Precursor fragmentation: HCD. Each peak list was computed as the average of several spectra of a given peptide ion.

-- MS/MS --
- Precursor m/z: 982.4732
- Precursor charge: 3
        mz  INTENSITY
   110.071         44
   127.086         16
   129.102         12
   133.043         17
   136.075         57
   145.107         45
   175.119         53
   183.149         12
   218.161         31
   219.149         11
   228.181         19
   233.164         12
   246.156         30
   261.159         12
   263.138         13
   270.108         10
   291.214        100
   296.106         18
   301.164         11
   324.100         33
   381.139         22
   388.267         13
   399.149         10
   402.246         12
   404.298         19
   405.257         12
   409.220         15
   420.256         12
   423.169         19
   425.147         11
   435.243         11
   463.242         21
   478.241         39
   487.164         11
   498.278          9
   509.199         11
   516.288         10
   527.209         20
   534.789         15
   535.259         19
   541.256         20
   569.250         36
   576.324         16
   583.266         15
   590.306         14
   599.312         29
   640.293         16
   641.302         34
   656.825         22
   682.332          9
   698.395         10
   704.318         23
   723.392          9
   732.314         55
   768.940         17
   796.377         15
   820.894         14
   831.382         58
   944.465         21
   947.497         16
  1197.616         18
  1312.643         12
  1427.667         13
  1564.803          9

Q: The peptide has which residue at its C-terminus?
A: Arginine, i.e. R.

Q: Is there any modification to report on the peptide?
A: Yes, this peptide has an iTRAQ 4-plex tag on the N-terminus, carbamidomethylation on C3 and an iTRAQ 4-plex tag on K15.

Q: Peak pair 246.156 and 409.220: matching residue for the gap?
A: Measured gap 163.064 versus residue mass 163.063: a match to tyrosine (Y).

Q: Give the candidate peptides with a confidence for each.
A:
1. [iTRAQ4plex]-TYC[Carbamidomethyl]YVIFVDNVDDEK[iTRAQ4plex]NVNYMR	0.99

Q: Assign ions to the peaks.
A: 133.043 is imm(C(cam)) | 136.075 is imm(Y) | 145.107 is whole tag | 175.119 is y1 | 218.161 is a1 | 233.164 is internal-IF-CO | 246.156 is b1 | 261.159 is internal-IF | 263.138 is internal-YV | 296.106 is internal-YC[Carbamidomethyl]-CO | 324.100 is internal-YC[Carbamidomethyl] | 402.246 is internal-EK[iTRAQ4plex] | 409.220 is b2 | 423.169 is internal-C[Carbamidomethyl]YV | 487.164 is internal-YC[Carbamidomethyl]Y | 498.278 is internal-EK[iTRAQ4plex]N-H2O | 516.288 is internal-EK[iTRAQ4plex]N | 534.789 is y7^2+ | 541.256 is a3 | 569.250 is b3 | 583.266 is y4 | 590.306 is y8-H2O^2+ | 599.312 is y8^2+ | 656.825 is y9^2+ | 682.332 is y5 | 704.318 is a4 | 732.314 is b4 | 796.377 is y6 | 820.894 is y12^2+ | 831.382 is b5 | 944.465 is b6 | 1197.616 is y8 | 1312.643 is y9 | 1427.667 is y10